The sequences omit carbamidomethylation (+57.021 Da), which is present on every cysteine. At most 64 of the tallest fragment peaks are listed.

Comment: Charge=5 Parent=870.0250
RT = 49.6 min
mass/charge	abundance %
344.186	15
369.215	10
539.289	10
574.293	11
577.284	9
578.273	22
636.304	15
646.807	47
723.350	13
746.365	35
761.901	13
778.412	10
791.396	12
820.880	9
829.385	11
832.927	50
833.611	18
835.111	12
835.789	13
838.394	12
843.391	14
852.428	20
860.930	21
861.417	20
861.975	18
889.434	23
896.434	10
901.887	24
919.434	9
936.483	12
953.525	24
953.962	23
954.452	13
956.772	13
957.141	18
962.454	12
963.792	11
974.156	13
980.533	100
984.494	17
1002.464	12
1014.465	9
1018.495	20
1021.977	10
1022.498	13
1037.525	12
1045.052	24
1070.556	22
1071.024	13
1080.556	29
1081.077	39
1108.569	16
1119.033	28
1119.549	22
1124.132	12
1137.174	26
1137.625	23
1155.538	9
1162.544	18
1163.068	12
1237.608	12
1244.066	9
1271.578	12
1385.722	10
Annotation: 574.29 [y5], 889.43 [y8 +SLD], 1018.50 [y9 +E], 1155.54 [y10 +H], 578.27 [y10++], 646.81 [y11++ +H], 896.43 [y16++], 1021.98 [y18++ +HN], 1119.03 [y20++ +PP], 746.37 [y20+++], 1162.54 [y21++ +S], 1244.07 [y22++ +Y], 963.79 [y26+++], 369.22 [internal-PGIT]
Best match: SVPGITSTPHPMDHPSAFYSPPHNGLLTDHHESLDNDVAR (probable)
Molecular formula: C189H281N55O62S
Calculated mass: 4345.0247 Da
Precursor mass error: +14.7 ppm
Intensity explained: 23%
Cleavages seen: 11 of 39
Protein match: PALM2-AKAP2 fusion protein (PALM2AKAP2, Q9Y2D5)
Position in protein: 243-282
Taxon: Homo sapiens
Precursor neutral mass: 4345.089 Da

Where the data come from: The sample derives from Homo sapiens. Experimental condition: strain: HK-2; material: cells. The proteins had been digested by trypsin. Fragmentation was carried out by HCD, with Q Exactive as the instrument.